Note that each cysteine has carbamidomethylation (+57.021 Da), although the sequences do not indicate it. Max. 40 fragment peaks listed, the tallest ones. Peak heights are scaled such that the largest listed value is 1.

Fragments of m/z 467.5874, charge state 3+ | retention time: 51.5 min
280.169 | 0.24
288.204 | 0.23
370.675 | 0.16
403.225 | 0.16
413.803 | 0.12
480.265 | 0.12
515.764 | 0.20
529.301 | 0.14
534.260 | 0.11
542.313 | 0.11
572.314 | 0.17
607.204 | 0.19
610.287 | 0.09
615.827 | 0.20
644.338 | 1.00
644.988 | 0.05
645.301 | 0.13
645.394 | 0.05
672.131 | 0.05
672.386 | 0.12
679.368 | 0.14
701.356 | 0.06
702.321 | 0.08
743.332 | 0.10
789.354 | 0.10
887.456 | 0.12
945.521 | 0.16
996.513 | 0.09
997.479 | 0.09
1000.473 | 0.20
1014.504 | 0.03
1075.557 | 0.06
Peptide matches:
  LGSIQDLDRDIR (99%)
Theoretical neutral mass: 1399.7419 Da
Error: -1.1 ppm
Intensity explained: 47%
Source protein: Uncharacterized protein (Fjoh_1153, A5FKT6)
Protein positions: 392-403
Protein's organism: Flavobacterium johnsoniae
Neutral mass: 1399.740 Da
Order not shown by the fragments: Q5-D8, I11-R12
Fragment assignments:
280.169 | 0.24 "y4++"
288.204 | 0.23 "y2"
370.675 | 0.16 "unassigned"
403.225 | 0.16 "y3"
413.803 | 0.12 "unassigned"
480.265 | 0.12 "unassigned"
515.764 | 0.20 "y8++"
529.301 | 0.14 "unassigned"
534.260 | 0.11 "unassigned"
542.313 | 0.11 "y4-NH3"
572.314 | 0.17 "y9++"
607.204 | 0.19 "unassigned"
610.287 | 0.09 "unassigned"
615.827 | 0.20 "y10++"
644.338 | 1.00 "y11++"
644.988 | 0.05 "unassigned"
645.301 | 0.13 "unassigned"
645.394 | 0.05 "unassigned"
672.131 | 0.05 "unassigned"
672.386 | 0.12 "unassigned"
679.368 | 0.14 "unassigned"
701.356 | 0.06 "unassigned"
702.321 | 0.08 "unassigned"
743.332 | 0.10 "unassigned"
789.354 | 0.10 "unassigned"
887.456 | 0.12 "unassigned"
945.521 | 0.16 "unassigned"
996.513 | 0.09 "unassigned"
997.479 | 0.09 "unassigned"
1000.473 | 0.20 "unassigned"
1014.504 | 0.03 "unassigned"
1075.557 | 0.06 "unassigned"

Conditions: Organism: Flavobacterium johnsoniae. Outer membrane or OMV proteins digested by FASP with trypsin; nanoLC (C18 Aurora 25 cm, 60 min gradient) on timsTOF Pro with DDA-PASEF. Conditions of this sample: medium: CYE medium. The peptides result from digestion with trypsin. Acquisition instrument: timsTOF Pro.